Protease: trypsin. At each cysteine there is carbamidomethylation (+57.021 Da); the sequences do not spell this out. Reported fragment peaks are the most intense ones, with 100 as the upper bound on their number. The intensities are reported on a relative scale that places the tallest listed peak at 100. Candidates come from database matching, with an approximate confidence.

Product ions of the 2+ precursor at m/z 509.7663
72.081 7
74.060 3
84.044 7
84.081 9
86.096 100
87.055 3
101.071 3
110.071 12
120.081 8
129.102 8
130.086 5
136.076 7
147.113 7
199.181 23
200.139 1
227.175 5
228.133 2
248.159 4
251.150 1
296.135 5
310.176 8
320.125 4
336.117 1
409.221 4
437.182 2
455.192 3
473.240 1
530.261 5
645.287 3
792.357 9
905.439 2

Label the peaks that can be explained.
84.081 -> imm. K-NH3; 86.096 -> imm. L/I; 120.081 -> imm. F; 129.102 -> y1-H2O+; 130.086 -> y1-NH3+; 136.076 -> imm. Y; 147.113 -> y1+; 199.181 -> a2+; 227.175 -> b2+; 310.176 -> y2+; 320.125 -> internal-FDG; 336.117 -> internal-DGY; 473.240 -> y3+; 530.261 -> y4+; 645.287 -> y5+; 792.357 -> y6+; 905.439 -> y7+

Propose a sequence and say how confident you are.
  LLFDGYYK [confident]

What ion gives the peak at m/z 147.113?
At m/z 147.113 the ion is y1+, which denotes the last residue (K), charge 1+.